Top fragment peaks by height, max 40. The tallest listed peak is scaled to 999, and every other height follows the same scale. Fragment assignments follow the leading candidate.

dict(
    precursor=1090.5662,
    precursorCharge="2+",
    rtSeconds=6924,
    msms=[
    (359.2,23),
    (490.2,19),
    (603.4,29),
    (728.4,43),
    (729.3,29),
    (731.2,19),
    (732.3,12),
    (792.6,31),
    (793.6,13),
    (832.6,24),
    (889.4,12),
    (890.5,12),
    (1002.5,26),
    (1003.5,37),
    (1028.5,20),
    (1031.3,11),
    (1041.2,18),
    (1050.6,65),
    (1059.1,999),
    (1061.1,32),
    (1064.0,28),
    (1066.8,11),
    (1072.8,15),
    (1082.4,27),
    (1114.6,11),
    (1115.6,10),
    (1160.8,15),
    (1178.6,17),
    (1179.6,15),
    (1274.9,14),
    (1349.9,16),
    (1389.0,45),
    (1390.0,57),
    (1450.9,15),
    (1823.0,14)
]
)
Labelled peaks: 792.6 y7, 359.2 b1, 603.4 b3, 832.6 b5, 1389.0 b11, 1003.5 y9-17, 793.6 y7 iso1
Peptide: [TMT6plex]-EMIQTGISAIDVM[Oxidation]NSVAR
Confidence: 0.99
PTMs: a TMT 6/10/11-plex tag on the N-terminus and oxidation on M13
Chemical formula: C88[13C]4H159N24[15N]O31S2
Cleavages seen: 4 of 17
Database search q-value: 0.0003
Protein's organism: Paratrimastix pyriformis
Measured neutral mass: 2179.118 Da
Residues whose order the peaks leave open: M2-I3, Q4-T5, G6-D11, V12-R18

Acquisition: The sample was obtained from Paratrimastix pyriformis. Conditions of this sample: material: cells; tmt channels: differential centrifugation subcellular fractions (LOPIT). The digest was prepared with trypsin. Run on Orbitrap Fusion, fragmented with CID. Fragments were measured at unit resolution, so match them within 0.5 m/z.